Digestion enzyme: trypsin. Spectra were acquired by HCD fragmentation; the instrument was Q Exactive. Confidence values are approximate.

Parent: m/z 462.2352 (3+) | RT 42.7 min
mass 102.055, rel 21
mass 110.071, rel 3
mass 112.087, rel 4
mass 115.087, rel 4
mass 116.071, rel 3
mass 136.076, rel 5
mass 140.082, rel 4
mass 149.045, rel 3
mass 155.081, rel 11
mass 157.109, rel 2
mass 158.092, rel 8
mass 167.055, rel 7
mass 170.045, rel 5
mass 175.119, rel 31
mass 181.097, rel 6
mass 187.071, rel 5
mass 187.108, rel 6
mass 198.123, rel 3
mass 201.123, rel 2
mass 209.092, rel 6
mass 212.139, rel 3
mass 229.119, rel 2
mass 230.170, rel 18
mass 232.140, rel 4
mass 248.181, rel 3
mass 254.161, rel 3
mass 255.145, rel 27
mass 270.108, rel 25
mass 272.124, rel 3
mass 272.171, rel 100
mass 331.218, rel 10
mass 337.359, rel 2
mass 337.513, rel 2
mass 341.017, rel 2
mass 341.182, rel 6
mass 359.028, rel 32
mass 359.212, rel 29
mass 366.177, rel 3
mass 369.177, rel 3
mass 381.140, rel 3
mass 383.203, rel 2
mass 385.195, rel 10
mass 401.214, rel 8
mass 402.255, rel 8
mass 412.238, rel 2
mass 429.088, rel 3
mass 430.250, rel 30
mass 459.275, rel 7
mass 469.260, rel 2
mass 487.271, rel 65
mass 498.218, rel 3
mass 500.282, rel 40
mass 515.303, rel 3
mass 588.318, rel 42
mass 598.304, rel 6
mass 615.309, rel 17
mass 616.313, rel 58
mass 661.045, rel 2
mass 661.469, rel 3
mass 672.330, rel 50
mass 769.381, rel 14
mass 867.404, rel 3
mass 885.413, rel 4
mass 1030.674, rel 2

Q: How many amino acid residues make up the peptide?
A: 11 amino acid residues.

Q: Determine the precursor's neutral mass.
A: Neutral mass: 1383.684 Da; formula: (m/z − 1.00728) × 3.

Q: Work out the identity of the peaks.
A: 175.119 is y1; 272.171 is y2; 401.214 is y3; 500.282 is y4; 615.309 is y5; 672.330 is y6; 769.381 is y7; 385.195 is y7^2; 359.212 is b1; 430.250 is b2; 487.271 is b3; 616.313 is b4; 885.413 is b7; 157.109 is y1-H2O; 158.092 is y1-NH3; 254.161 is y2-H2O; 255.145 is y2-NH3; 383.203 is y3-H2O; 412.238 is b2-H2O; 469.260 is b3-H2O; 598.304 is b4-H2O; 867.404 is b7-H2O; 331.218 is a1; 402.255 is a2; 459.275 is a3; 588.318 is a4; 155.081 is int(PG); 187.071 is int(GE); 201.123 is int(VE-CO); 229.119 is int(VE); 270.108 is int(PGD); 272.124 is int(GDV); 369.177 is int(PGDV); 498.218 is int(PGDVE); 102.055 is imm E; 112.087 is imm R-NH3; 230.170 is cleaved tag

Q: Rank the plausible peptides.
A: [TMT6plex]-EAGEPGDVEPR 99%